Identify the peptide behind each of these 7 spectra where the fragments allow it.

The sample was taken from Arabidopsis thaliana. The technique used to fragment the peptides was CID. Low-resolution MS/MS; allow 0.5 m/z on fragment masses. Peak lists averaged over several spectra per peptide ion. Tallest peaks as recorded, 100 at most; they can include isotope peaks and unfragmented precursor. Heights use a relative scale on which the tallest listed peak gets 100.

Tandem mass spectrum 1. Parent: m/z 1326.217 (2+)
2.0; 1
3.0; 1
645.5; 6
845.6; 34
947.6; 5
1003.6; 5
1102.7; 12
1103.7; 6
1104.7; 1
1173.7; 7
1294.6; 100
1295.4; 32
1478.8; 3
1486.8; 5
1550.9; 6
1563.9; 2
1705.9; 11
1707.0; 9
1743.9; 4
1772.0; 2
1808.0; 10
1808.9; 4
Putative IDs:
1. [+304.2054]-SIQALEGVAM[+15.9949]ELEDSLFPLLR | 0.90
Matched peaks: [(645.5, "y5"), (845.6, "y7"), (1478.8, "y12"), (1705.9, "y15"), (1003.6, "b7"), (1102.7, "b8"), (1173.7, "b9"), (1103.7, "b8 iso1"), (1707.0, "y15 iso1")]

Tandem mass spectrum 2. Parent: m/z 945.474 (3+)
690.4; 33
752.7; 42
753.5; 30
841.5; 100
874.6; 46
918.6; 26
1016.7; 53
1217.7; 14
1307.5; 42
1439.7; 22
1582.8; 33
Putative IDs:
1. [+304.2054]-GLASGLN[+0.9840]GQNSSMIDGGEFDGAK[+304.2054] | 0.55
2. other | 0.45
Matched peaks: [(841.5, "y5"), (1016.7, "y17^2"), (690.4, "b5"), (918.6, "b7"), (1217.7, "b10"), (752.7, "b13-H2O^2")]

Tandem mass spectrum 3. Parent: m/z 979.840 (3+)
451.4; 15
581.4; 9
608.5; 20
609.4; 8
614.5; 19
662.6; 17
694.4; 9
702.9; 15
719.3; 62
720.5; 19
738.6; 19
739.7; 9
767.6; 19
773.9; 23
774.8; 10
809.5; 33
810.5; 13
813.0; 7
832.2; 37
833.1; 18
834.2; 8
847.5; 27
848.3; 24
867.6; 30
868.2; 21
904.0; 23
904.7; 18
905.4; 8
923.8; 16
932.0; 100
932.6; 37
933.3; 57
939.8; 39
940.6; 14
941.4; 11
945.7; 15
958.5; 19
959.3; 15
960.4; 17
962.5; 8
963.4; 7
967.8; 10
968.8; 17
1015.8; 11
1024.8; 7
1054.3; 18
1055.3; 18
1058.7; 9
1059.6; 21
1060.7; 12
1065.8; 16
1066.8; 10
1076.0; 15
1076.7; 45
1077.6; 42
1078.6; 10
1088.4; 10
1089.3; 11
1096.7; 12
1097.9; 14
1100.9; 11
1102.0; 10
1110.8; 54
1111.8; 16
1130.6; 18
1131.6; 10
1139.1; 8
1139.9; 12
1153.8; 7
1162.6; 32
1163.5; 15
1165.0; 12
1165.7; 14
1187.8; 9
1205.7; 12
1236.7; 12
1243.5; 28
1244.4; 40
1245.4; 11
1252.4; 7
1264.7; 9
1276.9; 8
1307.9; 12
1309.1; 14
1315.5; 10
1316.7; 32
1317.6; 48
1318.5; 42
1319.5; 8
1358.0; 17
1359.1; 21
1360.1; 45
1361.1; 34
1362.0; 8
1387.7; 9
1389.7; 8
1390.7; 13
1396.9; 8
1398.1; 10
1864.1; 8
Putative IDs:
1. [+304.2054]-FGVPMGYGGPHAAFLATSQ[+0.9840]EYK[+304.2054] | 0.99
Matched peaks: [(451.4, "y1"), (614.5, "y2"), (767.6, "y11^2"), (1165.7, "y19^2"), (1243.5, "y21^2"), (608.5, "b3"), (702.9, "b11^2"), (738.6, "b12^2"), (773.9, "b13^2"), (847.5, "b14^2"), (939.8, "b16^2"), (1162.6, "b20^2"), (1864.1, "y15-H2O"), (932.6, "y15-H2O^2"), (1024.8, "b18-H2O^2"), (1089.3, "b19-H2O^2"), (1153.8, "b20-H2O^2"), (904.0, "b15^2 or y14-H2O^2"), (609.4, "b3 iso1")]

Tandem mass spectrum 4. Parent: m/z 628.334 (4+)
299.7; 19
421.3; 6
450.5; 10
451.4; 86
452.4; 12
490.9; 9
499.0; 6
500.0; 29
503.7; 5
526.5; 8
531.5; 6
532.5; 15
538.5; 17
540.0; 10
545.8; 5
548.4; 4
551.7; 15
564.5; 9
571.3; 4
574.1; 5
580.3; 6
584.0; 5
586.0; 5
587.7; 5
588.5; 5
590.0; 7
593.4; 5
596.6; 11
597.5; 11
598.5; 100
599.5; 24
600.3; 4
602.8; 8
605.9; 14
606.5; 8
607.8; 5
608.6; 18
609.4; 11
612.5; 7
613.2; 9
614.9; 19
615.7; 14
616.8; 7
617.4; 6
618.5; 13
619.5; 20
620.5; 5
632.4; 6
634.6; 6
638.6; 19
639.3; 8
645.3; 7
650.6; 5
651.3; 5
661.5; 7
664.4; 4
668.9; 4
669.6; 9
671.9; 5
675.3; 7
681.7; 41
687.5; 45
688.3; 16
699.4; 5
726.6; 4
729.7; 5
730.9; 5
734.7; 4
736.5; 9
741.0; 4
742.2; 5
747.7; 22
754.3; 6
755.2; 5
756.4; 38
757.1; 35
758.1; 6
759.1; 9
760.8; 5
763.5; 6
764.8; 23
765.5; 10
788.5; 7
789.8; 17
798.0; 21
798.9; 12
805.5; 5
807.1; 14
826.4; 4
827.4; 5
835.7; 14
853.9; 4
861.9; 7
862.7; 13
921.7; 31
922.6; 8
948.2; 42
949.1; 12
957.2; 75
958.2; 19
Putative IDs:
1. [+304.2054]-LNLHSEPDGPFTGN[+0.9840]GAFK[+304.2054] | 0.99
Matched peaks: [(451.4, "y1"), (598.5, "y2"), (669.6, "y3"), (726.6, "y4"), (757.1, "y12^2"), (532.5, "b2"), (500.0, "b6^2"), (605.9, "b8^2"), (756.4, "b11^2"), (807.1, "b12^2"), (835.7, "b13^2"), (921.7, "b15^2"), (957.2, "b16^2"), (948.2, "b16-H2O^2"), (452.4, "y1 iso1"), (599.5, "y2 iso1")]

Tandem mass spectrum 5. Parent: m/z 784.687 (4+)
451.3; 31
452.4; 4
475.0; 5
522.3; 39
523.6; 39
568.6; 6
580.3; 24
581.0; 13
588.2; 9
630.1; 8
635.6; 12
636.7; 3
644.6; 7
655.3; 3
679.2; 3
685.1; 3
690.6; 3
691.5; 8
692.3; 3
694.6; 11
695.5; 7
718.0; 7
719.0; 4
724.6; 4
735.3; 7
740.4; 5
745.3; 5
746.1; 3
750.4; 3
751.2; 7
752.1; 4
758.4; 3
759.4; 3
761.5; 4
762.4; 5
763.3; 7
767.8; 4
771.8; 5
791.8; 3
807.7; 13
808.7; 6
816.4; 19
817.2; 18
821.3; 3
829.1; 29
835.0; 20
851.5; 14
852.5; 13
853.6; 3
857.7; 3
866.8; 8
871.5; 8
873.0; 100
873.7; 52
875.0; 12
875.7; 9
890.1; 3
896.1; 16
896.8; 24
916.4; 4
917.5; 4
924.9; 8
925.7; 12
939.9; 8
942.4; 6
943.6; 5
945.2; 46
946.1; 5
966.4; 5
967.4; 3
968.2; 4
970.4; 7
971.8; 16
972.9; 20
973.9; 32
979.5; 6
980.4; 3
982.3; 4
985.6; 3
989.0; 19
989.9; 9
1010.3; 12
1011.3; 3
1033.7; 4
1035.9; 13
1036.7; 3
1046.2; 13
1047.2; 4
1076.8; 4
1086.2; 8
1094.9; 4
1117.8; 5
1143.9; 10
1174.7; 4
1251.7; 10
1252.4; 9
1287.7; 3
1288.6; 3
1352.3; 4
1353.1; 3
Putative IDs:
1. [+304.2054]-ALSNINSLGLFSNIEVNPRPDEK[+304.2054] | 0.99
Matched peaks: [(451.3, "y1"), (580.3, "y2"), (523.6, "y6^2"), (630.1, "y8^2"), (694.6, "y9^2"), (807.7, "y11^2"), (851.5, "y12^2"), (1010.3, "y15^2"), (816.4, "y19^3"), (1117.8, "b8"), (1174.7, "b9"), (1287.7, "b10"), (989.0, "b16^2"), (1046.2, "b17^2"), (452.4, "y1 iso1")]

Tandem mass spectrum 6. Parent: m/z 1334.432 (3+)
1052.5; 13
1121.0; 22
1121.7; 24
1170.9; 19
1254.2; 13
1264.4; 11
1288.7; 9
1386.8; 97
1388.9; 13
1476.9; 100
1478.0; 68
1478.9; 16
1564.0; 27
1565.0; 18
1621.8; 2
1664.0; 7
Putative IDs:
1. [+304.2054]-IVNTLNEAQVPSQDVVEVVVSPPYVFLPLVK[+304.2054] | 0.60
2. other | 0.40
Matched peaks: [(1476.9, "y10"), (1564.0, "y11"), (1386.8, "b10"), (1121.0, "b18^2"), (1621.8, "b27^2"), (1254.2, "b21-H2O^2"), (1478.0, "y10 iso1")]

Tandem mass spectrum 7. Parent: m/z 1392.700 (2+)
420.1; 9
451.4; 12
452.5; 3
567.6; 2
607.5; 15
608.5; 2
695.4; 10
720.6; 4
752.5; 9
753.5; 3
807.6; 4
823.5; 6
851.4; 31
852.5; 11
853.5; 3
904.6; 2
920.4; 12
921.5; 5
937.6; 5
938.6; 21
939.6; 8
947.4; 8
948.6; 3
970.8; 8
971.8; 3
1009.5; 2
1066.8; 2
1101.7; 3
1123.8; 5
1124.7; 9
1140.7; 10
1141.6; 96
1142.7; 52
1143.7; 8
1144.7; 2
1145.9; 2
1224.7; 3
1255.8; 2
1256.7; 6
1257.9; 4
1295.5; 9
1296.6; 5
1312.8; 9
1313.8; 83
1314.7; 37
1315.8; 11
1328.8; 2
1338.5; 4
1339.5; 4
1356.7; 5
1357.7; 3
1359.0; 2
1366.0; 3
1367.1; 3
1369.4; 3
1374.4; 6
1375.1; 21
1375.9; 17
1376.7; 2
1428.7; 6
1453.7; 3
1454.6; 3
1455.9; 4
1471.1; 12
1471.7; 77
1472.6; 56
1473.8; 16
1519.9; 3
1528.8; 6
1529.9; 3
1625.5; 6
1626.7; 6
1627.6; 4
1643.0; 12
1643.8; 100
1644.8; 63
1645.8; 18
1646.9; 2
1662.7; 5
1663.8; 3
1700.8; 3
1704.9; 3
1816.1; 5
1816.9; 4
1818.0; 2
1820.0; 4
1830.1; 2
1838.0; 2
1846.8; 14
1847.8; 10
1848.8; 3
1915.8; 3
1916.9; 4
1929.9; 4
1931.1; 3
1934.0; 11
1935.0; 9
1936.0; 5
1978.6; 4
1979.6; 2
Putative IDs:
1. [+304.2054]-DFQGVSPSSFDGN[+0.9840]GNYSIGVK[+304.2054] | 0.99
Matched peaks: [(451.4, "y1"), (607.5, "y3"), (720.6, "y4"), (807.6, "y5"), (970.8, "y6"), (1141.6, "y8"), (1256.7, "y9"), (1313.8, "y10"), (1428.7, "y11"), (1846.8, "y15"), (1934.0, "y16"), (695.4, "b3"), (752.5, "b4"), (851.4, "b5"), (938.6, "b6"), (1356.7, "b10"), (1471.7, "b11"), (1528.8, "b12"), (1643.8, "b13"), (1700.8, "b14"), (1123.8, "y8-H2O"), (1124.7, "y8-NH3"), (1916.9, "y16-NH3"), (920.4, "b6-H2O"), (1453.7, "b11-H2O"), (1454.6, "b11-NH3"), (1626.7, "b13-NH3"), (823.5, "a5"), (452.5, "y1 iso1"), (608.5, "y3 iso1"), (753.5, "b4 iso1"), (852.5, "b5 iso1"), (939.6, "b6 iso1"), (971.8, "y6 iso1"), (1142.7, "y8 iso1"), (1314.7, "y10 iso1"), (1357.7, "b10 iso1"), (1472.6, "b11 iso1"), (1529.9, "b12 iso1"), (1627.6, "b13-NH3 iso1"), (1644.8, "b13 iso1"), (1847.8, "y15 iso1"), (1935.0, "y16 iso1")]